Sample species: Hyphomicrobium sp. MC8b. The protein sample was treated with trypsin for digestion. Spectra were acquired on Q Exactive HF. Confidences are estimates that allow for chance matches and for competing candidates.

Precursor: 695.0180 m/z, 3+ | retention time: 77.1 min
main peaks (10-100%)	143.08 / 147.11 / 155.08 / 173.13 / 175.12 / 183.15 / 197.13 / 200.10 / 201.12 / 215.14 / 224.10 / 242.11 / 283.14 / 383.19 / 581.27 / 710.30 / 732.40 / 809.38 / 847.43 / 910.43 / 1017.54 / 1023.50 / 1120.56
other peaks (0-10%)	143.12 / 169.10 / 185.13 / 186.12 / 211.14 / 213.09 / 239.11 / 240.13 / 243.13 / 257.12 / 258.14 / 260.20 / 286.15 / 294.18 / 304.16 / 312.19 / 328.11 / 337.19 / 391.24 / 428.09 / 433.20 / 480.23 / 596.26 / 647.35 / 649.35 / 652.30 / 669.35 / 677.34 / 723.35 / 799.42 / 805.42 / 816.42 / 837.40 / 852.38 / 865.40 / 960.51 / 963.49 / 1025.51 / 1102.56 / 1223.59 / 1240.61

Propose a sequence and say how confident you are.
1. SAKPGIDFFPLTVNYQ(deam)ER, 99%

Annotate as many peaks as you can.
175.12 y1 | 294.18 int. PLT-18 | 304.16 y2 | 312.19 int. PLT | 383.19 int. PGID | 433.20 y3 | 596.26 y4 | 669.35 b7 | 710.30 y5 | 809.38 y6 | 816.42 b8 | 910.43 y7 | 963.49 b9 | 1023.50 y8 | 1102.56 y9-18 | 1120.56 y9

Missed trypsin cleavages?
No missed cleavages.

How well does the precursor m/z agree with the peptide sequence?
The deviation from the calculated m/z of 695.0213 is -4.8 ppm.

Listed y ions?
y1, y2, y3, y4, y5, y6, y7, y8 and y9.